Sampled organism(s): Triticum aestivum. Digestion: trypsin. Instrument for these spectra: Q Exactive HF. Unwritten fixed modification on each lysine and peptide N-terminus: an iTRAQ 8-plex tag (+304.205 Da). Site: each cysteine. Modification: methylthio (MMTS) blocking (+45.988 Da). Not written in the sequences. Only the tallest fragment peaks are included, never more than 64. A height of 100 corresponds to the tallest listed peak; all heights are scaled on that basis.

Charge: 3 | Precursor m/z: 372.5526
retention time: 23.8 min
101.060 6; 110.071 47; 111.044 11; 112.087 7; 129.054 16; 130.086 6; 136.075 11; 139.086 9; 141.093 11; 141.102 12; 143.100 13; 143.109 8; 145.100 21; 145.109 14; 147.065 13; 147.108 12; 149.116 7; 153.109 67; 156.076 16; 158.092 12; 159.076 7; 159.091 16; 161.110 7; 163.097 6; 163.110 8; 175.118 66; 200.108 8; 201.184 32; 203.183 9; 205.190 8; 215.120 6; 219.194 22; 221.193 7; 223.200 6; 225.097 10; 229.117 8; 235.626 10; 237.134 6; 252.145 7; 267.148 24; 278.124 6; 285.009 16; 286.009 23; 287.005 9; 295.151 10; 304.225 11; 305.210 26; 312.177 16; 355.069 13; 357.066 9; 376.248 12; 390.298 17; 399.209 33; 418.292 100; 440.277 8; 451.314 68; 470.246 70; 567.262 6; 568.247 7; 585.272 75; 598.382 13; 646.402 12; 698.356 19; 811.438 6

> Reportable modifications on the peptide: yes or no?
The answer is no.

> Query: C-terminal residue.
Arginine, written R.

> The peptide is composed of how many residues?
7 residues.

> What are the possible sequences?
{"LLDASHR": "very high"}

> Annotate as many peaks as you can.
ion	m/z
b1	418.29
y5	585.27
y4	470.25
y1	175.12
H immonium	110.07
y3	399.21
intact tag	305.21
y6	698.36
a1	390.30
y2	312.18
b3	646.40
y1-NH3	158.09
int(SH)	225.10
y2-NH3	295.15
y4²⁺	235.63
int(LD)	229.12
y3²⁺	200.11
R-NH3 immonium	112.09
y5-NH3	568.25
int(AS)	159.08
y5-H2O	567.26

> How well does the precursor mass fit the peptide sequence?
That is an error of -3.7 ppm, since the calculated m/z is 372.5540.

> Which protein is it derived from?
Glyceraldehyde-3-phosphate dehydrogenase (LOC123098850, A0A3B6JMT4), residues 266 to 272 (shared; other genes: 5).

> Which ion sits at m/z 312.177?
For m/z 312.177, the assignment is y2: the last 2 residues (HR), charge 1+.